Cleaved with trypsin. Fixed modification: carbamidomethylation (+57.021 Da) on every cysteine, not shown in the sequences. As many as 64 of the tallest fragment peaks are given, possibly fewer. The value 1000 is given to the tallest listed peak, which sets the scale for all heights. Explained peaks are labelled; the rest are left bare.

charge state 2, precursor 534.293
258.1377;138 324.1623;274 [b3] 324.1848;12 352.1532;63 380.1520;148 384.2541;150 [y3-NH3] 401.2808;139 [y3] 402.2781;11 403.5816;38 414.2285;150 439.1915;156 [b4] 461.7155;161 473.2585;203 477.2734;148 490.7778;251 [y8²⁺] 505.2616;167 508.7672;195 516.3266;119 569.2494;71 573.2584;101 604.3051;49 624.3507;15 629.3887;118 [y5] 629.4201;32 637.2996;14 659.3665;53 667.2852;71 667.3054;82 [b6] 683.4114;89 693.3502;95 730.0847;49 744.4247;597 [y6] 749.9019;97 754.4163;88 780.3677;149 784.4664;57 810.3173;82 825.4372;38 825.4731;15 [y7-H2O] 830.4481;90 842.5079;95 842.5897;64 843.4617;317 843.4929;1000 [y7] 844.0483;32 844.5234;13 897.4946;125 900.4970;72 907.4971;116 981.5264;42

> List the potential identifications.
* SHVDLDLLR	0.99

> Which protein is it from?
ATP-dependent RNA helicase TDRD9 (Tdrd9, Q14BI7), residues 988 to 996.